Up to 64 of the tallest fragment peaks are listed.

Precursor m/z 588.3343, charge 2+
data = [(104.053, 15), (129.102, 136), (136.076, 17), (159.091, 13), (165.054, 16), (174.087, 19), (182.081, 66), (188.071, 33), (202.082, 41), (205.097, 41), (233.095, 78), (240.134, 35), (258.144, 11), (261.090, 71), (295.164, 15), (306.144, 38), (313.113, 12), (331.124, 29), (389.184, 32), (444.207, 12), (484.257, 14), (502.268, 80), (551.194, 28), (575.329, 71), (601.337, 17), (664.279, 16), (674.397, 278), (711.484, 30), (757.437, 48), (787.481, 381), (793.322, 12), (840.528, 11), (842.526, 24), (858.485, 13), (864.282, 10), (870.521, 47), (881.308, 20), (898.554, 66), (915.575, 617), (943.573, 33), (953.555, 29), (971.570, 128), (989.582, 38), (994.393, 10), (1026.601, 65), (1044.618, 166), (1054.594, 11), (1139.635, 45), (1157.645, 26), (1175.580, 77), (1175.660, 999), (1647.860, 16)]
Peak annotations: 104.053 [imm(M)], 159.091 [imm(W)], 205.097 [y1], 233.095 [a2], 240.134 [int. EK-H2O], 258.144 [int. EK], 261.090 [b2], 306.144 [y2], 389.184 [b3], 484.257 [b4-H2O], 502.268 [b4], 575.329 [y4], 601.337 [b5], 674.397 [y5], 757.437 [b6], 787.481 [y6], 842.526 [a7], 870.521 [b7], 898.554 [y7-NH3], 915.575 [y7], 943.573 [a8], 953.555 [b8-H2O], 971.570 [b8], 1026.601 [y8-H2O], 1044.618 [y8], 1175.660 [precursor]
Candidate peptides:
- MEKIVRITW (confidence 99%)
PTMs: none | Theoretical neutral mass: 1174.6533 Da | Precursor mass error: +0.7 ppm | Bonds covered: 8 of 8 | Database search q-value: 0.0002 | Measured neutral mass: 1174.654 Da

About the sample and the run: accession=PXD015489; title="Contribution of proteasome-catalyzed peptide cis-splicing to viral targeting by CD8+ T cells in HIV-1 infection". The sample under study is from Homo sapiens. Sample details: strain: C8166; material: T cell line cells; treatment: HIV-1 IIIB infection; extract: HLA class I-bound peptides (W6/32 immunoprecipitation). These are peptides measured without any protease digest. MS/MS acquired on Orbitrap Fusion Lumos.